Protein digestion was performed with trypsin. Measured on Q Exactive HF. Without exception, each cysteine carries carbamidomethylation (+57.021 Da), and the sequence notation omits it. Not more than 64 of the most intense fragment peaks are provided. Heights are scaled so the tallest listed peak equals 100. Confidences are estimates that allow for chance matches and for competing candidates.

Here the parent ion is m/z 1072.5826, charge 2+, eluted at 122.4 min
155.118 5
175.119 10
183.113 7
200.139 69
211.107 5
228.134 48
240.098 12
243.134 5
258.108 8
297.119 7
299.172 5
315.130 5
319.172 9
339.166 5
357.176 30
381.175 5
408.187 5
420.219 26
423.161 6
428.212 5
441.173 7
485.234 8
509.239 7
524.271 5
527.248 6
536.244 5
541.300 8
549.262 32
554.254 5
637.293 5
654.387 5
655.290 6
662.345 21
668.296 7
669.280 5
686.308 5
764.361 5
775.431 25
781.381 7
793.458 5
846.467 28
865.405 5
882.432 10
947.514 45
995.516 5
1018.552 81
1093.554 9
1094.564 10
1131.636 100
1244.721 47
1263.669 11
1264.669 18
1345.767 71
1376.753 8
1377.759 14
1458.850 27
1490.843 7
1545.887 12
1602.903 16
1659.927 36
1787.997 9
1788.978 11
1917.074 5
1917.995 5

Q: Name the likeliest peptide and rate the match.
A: {"NIEQGGSLTIIATALIETGSR": "99%"}

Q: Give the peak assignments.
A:
175.119 y1+
200.139 a2+
211.107 b2-NH3+
228.134 b2+
240.098 internal EQ-H2O
243.134 internal IE
258.108 internal EQ
297.119 internal EQG-H2O
315.130 internal EQG
319.172 y3+
339.166 b3-H2O+
357.176 b3+
420.219 y4+
428.212 internal IEQG
485.234 b4+
549.262 y5+
662.345 y6+
668.296 b7-H2O+
669.280 b7-NH3+
686.308 b7+
775.431 y7+
781.381 b8-H2O+
846.467 y8+
882.432 b9-H2O+
947.514 y9+
995.516 b10-H2O+
1018.552 y10+
1131.636 y11+
1244.721 y12+
1345.767 y13+
1458.850 y14+
1545.887 y15+
1602.903 y16+
1659.927 y17+
1787.997 y18+
Likely interfering peptide: ILENALIIGLGAGDITYQLR [z=2] - b5+ 541.300, y6+ 793.458, y12+ 1263.669, y13+ 1376.753